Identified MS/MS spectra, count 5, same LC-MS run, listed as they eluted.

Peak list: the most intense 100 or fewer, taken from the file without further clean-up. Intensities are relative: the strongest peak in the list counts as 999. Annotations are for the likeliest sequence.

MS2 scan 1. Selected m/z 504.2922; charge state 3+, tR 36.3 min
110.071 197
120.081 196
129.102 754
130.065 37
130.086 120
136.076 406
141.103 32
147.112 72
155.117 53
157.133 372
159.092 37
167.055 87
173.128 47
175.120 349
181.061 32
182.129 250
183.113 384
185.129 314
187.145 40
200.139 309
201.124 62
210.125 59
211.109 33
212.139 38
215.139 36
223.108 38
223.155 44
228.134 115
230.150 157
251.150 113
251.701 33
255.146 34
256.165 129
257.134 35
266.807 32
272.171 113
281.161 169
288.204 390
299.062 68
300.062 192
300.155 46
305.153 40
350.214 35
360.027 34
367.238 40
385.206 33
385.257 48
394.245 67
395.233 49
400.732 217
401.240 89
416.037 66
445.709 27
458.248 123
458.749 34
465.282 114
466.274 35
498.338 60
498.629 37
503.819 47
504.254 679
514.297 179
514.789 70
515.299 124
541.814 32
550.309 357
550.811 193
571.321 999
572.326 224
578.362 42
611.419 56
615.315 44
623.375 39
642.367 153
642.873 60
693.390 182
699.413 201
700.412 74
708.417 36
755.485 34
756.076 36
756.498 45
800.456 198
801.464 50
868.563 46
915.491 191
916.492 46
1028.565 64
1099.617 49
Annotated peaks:
175.120  y1 +R
288.204  y2 +I
514.297  y4 +PE
571.321  y5 +G
699.413  y6 +K
350.214  y6++
800.456  y7 +T
400.732  y7++
915.491  y8 +D
458.248  y8++
1028.565  y9 +L
514.789  y9++
1099.617  y10 +A
550.309  y10++
642.367  y12++ +AI
228.134  b2 +QV
210.125  b2-H2O
211.109  b2-NH3
281.161  b3-H2O
394.245  b4-H2O
395.233  b4-NH3
465.282  b5-H2O
466.274  b5-NH3
578.362  b6-H2O
693.390  b7-H2O
200.139  a2
157.133  int. AI-CO
185.129  int. AI
212.139  int. TK-H2O
230.150  int. TK
256.165  int. AIA
300.155  int. ALD
458.749  y8++ isotope
515.299  y4 isotope
550.811  y10++ isotope
572.326  y5 isotope
642.873  y12++ isotope
700.412  y6 isotope
801.464  y7 isotope
916.492  y8 isotope
Sequence: QVAIALDTKGPEIR, probability 0.99
Elemental formula: C66H115N19O21; Bond coverage: 10 of 13; Protein: Pyruvate kinase (BJF96_g1219, A0A2J8CF38); Location: 91-104

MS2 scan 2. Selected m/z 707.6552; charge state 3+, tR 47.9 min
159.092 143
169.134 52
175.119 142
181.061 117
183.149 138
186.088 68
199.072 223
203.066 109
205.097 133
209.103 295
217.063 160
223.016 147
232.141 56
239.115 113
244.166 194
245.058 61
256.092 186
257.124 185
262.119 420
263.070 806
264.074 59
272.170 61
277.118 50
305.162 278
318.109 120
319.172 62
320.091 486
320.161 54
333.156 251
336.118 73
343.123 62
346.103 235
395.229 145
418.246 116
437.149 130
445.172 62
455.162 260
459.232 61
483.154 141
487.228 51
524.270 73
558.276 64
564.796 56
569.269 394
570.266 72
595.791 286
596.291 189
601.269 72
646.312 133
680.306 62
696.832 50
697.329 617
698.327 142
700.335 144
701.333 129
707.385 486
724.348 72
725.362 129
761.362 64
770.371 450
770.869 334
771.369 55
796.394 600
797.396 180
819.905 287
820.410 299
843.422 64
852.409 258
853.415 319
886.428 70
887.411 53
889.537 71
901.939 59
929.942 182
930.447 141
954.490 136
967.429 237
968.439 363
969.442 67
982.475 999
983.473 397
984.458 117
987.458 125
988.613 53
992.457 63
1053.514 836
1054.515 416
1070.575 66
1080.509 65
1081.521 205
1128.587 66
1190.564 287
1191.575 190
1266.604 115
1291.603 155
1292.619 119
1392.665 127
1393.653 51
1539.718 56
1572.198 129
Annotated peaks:
175.119  y1 +R
319.172  y3 +GS
569.269  y5 +SY
697.329  y6 +Q
796.394  y7 +V
982.475  y8 +W
1053.514  y9 +A
1190.564  y10 +H
595.791  y10++
1291.603  y11 +T
646.312  y11++
1392.665  y12 +T
696.832  y12++
1539.718  y13 +F
770.371  y13++
819.905  y14++ +V
929.942  y16++ +GY
987.458  y17++ +D
263.070  b2 +M(ox)D
320.091  b3 +G
483.154  b4 +Y
680.306  y6-NH3
761.362  y13-H2O++
199.072  b2-CH4SO
245.058  b2-H2O
256.092  b3-CH4SO
455.162  a4
209.103  int. HA
239.115  int. TH
320.161  int. GYV
336.118  int. DGY
487.228  int. FTTH
159.092  immonium W
264.074  b2 isotope
596.291  y10++ isotope
698.327  y6 isotope
770.869  y13++ isotope
771.369  y13++ 2nd isotope
797.396  y7 isotope
820.410  y14++ isotope
930.447  y16++ isotope
983.473  y8 isotope
1054.515  y9 isotope
1191.575  y10 isotope
Sequence: M(ox)DGYVFTTHAWVQSYGSR, probability 0.99
Elemental formula: C95H133N25O29S; Bond coverage: 15 of 17; Protein: 5-methyltetrahydropteroyltriglutamate--homocysteine S-methyltransferase (BJF96_g7492, A0A2J8FR33); Location: 506-523

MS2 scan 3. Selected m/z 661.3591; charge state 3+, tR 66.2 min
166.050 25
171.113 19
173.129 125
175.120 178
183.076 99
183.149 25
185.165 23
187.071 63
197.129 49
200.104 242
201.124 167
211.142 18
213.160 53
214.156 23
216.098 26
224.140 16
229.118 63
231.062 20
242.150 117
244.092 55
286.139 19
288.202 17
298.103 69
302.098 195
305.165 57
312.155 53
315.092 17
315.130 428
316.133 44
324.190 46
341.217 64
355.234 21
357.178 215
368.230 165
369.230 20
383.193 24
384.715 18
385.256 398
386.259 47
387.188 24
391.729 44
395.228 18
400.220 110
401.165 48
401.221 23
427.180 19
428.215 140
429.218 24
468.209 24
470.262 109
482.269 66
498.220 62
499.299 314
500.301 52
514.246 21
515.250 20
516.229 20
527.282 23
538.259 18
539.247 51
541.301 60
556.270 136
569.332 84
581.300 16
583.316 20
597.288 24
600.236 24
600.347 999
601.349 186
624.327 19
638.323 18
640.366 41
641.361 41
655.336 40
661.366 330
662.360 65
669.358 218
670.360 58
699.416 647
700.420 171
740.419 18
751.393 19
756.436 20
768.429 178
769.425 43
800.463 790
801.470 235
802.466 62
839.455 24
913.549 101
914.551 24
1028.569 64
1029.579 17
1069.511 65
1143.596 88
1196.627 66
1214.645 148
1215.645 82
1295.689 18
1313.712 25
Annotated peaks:
175.120  y1 +R
288.202  y2 +I
385.256  y3 +P
499.299  y4 +N
600.347  y5 +T
699.416  y6 +V
800.463  y7 +T
913.549  y8 +L
1028.569  y9 +D
1143.596  y10 +D
1214.645  y11 +A
1313.712  y12 +V
200.104  b2 +AQ
315.130  b3 +D
428.215  b4 +I
556.270  b5 +Q
669.358  b6 +L
768.429  b7 +V
839.455  b8 +A
1069.511  b10 +DD
368.230  y3-NH3
482.269  y4-NH3
583.316  y5-NH3
391.729  y7-H2O++
1196.627  y11-H2O
1295.689  y12-H2O
183.076  b2-NH3
298.103  b3-NH3
538.259  b5-H2O
539.247  b5-NH3
751.393  b7-NH3
400.220  a4
641.361  a6
171.113  int. VA
173.129  int. TV-CO
183.149  int. PI-CO
185.165  int. LV-CO
187.071  int. AD
201.124  int. TV
211.142  int. PI
213.160  int. LV
214.156  int. IQ-CO
216.098  int. TN
229.118  int. DI
231.062  int. DD
242.150  int. IQ
244.092  int. QD
286.139  int. VAD
302.098  int. ADD
341.217  int. QLV
355.234  int. IQL
357.178  int. QDI
401.165  int. VADD
470.262  int. DIQL
316.133  b3 isotope
369.230  y3-NH3 isotope
386.259  y3 isotope
401.221  a4 isotope
429.218  b4 isotope
500.301  y4 isotope
601.349  y5 isotope
670.360  b6 isotope
700.420  y6 isotope
801.470  y7 isotope
914.551  y8 isotope
1029.579  y9 isotope
1215.645  y11 isotope
Sequence: AQDIQLVADDLTVTNPIR, probability 0.99
Elemental formula: C85H144N24O30; Bond coverage: 16 of 17; Protein: Enolase (BJF96_g7533, A0A2J8FR21); Location: 314-331

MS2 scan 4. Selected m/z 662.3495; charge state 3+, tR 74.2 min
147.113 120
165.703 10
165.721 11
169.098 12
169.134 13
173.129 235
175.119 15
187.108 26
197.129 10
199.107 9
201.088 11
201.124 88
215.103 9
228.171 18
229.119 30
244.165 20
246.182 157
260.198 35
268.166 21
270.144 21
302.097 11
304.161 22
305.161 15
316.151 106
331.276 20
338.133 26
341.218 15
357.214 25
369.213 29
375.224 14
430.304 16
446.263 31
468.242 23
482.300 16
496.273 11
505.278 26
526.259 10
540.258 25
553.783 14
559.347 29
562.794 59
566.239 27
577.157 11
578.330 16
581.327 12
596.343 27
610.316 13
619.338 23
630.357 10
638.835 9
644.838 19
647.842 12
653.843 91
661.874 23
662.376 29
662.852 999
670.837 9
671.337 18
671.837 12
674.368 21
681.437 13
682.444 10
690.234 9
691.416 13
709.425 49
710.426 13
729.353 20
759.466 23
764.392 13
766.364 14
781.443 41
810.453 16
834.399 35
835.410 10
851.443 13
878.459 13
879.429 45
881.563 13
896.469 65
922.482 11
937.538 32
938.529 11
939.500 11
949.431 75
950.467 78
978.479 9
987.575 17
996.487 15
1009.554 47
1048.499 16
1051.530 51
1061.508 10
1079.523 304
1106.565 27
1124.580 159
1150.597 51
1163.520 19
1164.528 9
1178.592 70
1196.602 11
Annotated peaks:
147.113  y1 +K
260.198  y2 +I
430.304  y4 +GI
559.347  y5 +E
674.368  y6 +D
834.399  y7 +C(cam)
949.431  y8 +D
1048.499  y9 +V
1163.520  y10 +D
199.107  b2 +TP
270.144  b3 +A
369.213  b4 +V
482.300  b5 +I
596.343  b7 +GG
709.425  b8 +L
937.538  b10 +LD
578.330  b7-H2O
691.416  b8-H2O
341.218  a4
710.426  b8 isotope
1164.528  y10 isotope
Sequence: TPAVIGGLLDVDC(cam)DEGIIK, probability 0.99
Elemental formula: C86H145N21O30S; Bond coverage: 15 of 18; Protein: Clathrin heavy chain (BJF96_g10103, A0A2J8E1J3); Location: 818-836

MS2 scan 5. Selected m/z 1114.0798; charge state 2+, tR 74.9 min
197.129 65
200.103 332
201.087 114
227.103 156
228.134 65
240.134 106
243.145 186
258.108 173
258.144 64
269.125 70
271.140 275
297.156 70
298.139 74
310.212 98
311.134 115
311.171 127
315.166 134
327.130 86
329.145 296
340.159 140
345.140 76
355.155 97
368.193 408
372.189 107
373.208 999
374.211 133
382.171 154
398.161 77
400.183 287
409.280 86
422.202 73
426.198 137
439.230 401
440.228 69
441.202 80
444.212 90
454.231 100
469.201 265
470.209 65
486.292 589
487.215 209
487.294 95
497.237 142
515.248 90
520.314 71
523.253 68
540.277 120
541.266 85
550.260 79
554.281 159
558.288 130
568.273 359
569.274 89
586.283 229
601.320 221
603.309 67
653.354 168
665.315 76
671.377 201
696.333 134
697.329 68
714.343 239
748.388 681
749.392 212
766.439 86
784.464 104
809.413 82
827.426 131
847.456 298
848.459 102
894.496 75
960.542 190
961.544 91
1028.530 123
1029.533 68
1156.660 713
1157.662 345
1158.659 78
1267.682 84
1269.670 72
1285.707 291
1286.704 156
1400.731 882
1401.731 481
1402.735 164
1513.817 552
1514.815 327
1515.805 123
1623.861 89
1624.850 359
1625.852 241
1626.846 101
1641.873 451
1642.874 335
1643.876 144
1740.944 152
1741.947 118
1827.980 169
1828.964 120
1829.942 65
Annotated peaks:
373.208  y3 +PEK
486.292  y4 +L
601.320  y5 +D
748.388  y6 +F
847.456  y7 +V
960.542  y8 +L
1156.660  y10 +PV
1285.707  y11 +E
1400.731  y12 +D
1513.817  y13 +I
1641.873  y14 +Q
1740.944  y15 +V
1827.980  y16 +S
200.103  b3 +AAG
271.140  b4 +A
400.183  b5 +E
487.215  b6 +S
586.283  b7 +V
714.343  b8 +Q
827.426  b9 +I
258.144  y2-H2O
1267.682  y11-H2O
1623.861  y14-H2O
1624.850  y14-NH3
382.171  b5-H2O
469.201  b6-H2O
568.273  b7-H2O
696.333  b8-H2O
809.413  b9-H2O
243.145  a4
372.189  a5
558.288  a7
197.129  int. PV
201.087  int. AE
227.103  int. EP
228.134  int. VQ
258.108  int. GAE
297.156  int. SVQ-H2O
310.212  int. PVL
315.166  int. SVQ
329.145  int. AGAE
345.140  int. GAES
409.280  int. PVLV
444.212  int. ESVQ
671.377  int. PVLVFD
374.211  y3 isotope
470.209  b6-H2O isotope
487.294  y4 isotope
569.274  b7-H2O isotope
749.392  y6 isotope
848.459  y7 isotope
961.544  y8 isotope
1157.662  y10 isotope
1158.659  y10 2nd isotope
1286.704  y11 isotope
1401.731  y12 isotope
1402.735  y12 2nd isotope
1514.815  y13 isotope
1515.805  y13 2nd isotope
1625.852  y14-NH3 isotope
1626.846  y14-NH3 2nd isotope
1642.874  y14 isotope
1643.876  y14 2nd isotope
1741.947  y15 isotope
Sequence: AAGAESVQIDEPVLVFDLPEK, probability 0.99
Elemental formula: C100H159N23O34; Bond coverage: 15 of 20; Protein: 5-methyltetrahydropteroyltriglutamate--homocysteine S-methyltransferase (BJF96_g7492, A0A2J8FR33); Location: 200-220

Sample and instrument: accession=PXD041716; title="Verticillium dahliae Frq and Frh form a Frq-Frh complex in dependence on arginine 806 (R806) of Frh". The material is from Verticillium dahliae JR2. The study tests whether the clock proteins Frq and Frh of the plant pathogenic fungus Verticillium dahliae form a complex, and whether this depends on arginine 806 of Frh. GFP pull-downs from strains expressing Frh-GFP or Frh(R806H)-GFP were compared with a wild-type control carrying free GFP, in three biological replicates. Sample details: strain: JR2; material: mycelium; medium: simulated xylem medium (liquid); time: 2 days. Digest: trypsin. Instrument used: Q Exactive HF. Fragmentation used: HCD.